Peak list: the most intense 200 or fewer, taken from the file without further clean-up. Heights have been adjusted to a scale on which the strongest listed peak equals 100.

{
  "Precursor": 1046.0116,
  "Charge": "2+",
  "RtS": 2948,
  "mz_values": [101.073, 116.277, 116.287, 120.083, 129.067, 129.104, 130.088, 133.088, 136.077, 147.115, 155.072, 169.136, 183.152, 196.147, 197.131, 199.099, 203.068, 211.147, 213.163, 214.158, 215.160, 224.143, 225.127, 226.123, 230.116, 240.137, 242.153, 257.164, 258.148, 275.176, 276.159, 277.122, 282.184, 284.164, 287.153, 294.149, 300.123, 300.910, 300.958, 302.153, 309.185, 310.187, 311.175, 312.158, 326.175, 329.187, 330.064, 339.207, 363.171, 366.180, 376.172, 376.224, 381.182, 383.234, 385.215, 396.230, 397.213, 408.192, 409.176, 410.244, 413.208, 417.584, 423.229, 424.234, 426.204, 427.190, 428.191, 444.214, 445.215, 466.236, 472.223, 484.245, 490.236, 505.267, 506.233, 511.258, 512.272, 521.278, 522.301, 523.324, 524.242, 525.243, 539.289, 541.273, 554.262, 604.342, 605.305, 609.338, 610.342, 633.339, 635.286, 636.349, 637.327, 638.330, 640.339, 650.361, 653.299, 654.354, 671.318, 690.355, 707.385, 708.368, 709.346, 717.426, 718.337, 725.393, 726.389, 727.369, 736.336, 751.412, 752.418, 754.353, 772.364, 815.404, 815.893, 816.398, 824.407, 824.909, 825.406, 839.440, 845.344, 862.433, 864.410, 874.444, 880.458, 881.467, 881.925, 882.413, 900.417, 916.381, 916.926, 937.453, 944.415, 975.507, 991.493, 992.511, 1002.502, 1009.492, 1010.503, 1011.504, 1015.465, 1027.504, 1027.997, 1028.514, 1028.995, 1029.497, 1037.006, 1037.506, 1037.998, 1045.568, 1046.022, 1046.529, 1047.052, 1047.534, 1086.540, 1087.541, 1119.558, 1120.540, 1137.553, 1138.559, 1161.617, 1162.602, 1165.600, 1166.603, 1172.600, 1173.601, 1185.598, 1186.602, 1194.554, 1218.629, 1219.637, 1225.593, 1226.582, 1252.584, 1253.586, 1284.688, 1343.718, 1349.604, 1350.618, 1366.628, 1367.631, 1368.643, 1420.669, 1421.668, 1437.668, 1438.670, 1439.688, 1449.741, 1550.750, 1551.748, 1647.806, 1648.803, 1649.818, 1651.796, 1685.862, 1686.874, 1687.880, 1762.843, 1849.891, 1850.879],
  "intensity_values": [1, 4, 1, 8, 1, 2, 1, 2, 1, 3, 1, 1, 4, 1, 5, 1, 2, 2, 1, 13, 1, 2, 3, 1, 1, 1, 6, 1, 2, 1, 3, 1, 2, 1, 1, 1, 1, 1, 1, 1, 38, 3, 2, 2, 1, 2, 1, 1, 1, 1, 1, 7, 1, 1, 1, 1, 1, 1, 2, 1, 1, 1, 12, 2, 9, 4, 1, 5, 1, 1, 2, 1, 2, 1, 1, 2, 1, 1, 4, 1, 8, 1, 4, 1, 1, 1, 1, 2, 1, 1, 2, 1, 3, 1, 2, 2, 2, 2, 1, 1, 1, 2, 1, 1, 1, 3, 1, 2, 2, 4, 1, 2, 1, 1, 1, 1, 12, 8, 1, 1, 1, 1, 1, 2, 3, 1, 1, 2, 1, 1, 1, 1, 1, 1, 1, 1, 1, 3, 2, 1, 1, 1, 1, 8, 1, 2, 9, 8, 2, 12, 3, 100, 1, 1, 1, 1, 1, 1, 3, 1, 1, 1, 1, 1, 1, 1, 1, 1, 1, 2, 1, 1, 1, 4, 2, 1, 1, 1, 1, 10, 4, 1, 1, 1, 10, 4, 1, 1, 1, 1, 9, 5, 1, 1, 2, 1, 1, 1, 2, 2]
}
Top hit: QISDPLANDQEETQVFEK (confidence 99%)
Mods: none
Molecular formula: C89H139N23O35
Monoisotopic mass: 2089.9804 Da
Matched intensity: 47%
Cleavages seen: 16 of 17
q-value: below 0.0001
Protein match: ATP-dependent helicase/nuclease subunit A (addA, A0A9Q3SWN8)
Observed mass: 2090.009 Da
Order taken from the database: Q1-I2
Annotated peaks:
  101.07 a1
  120.08 imm. F
  129.10 y1-H2O
  130.09 y1-NH3
  147.12 y1
  183.15 PL-CO internal
  203.07 SD internal
  211.15 PL internal
  214.16 a2
  215.16 a2 M+1
  224.14 b2-H2O
  225.13 b2-NH3
  230.12 TQ internal
  242.15 b2
  258.15 y2-H2O
  276.16 y2
  277.12 FE internal
  282.18 PLA internal
  300.12 SDP internal
  311.18 b3-H2O
  312.16 b3-NH3
  326.18 DPL internal
  329.19 b3
  396.23 PLAN internal
  397.21 DPLA internal
  413.21 ISDP internal
  423.23 y3
  424.23 y3 M+1
  426.20 b4-H2O
  427.19 b4-NH3
  428.19 b4-NH3 M+1
  444.21 b4
  445.22 b4 M+1
  505.27 y4-NH3
  511.26 PLAND internal
  522.30 y4
  524.24 b5-NH3
  525.24 b5-NH3 M+1
  541.27 b5
  633.34 y5-NH3
  636.35 b6-H2O
  637.33 b6-NH3
  638.33 b6-NH3 M+1
  650.36 y5
  654.35 b6
  707.39 b7-H2O
  708.37 b7-NH3
  725.39 b7
  751.41 y6
  752.42 y6 M+1
  815.40 y14-H2O++
  815.89 y14-NH3++
  816.40 y14-NH3++ M+1
  824.41 y14++
  824.91 y14++ M+1
  825.41 y14++ M+2
  839.44 b8
  880.46 y7
  881.47 y7 M+1
  881.93 y15++
  916.93 y16-NH3++
  991.49 y8-H2O
  1009.49 y8
  1010.50 y8 M+1
  1011.50 y8 M+2
  1037.01 prec-H2O++
  1037.51 prec-H2O++ M+1
  1038.00 prec-H2O++ M+2
  1120.54 y9-NH3
  1137.55 y9
  1138.56 y9 M+1
  1252.58 y10
  1253.59 y10 M+1
  1349.60 y11-NH3
  1350.62 y11-NH3 M+1
  1366.63 y11
  1367.63 y11 M+1
  1368.64 y11 M+2
  1437.67 y12
  1438.67 y12 M+1
  1550.75 y13
  1551.75 y13 M+1
  1647.81 y14
  1648.80 y14 M+1
  1649.82 y14 M+2
  1762.84 y15

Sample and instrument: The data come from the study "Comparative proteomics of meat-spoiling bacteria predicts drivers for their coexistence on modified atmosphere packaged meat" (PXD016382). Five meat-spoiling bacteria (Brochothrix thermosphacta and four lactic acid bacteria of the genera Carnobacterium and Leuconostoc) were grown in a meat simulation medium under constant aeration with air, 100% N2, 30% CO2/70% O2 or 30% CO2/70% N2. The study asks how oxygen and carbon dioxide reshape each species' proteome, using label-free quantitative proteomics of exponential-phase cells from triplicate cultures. The enzyme used for digestion was trypsin. Tandem mass spectra were obtained on Q Exactive HF-X by means of HCD fragmentation.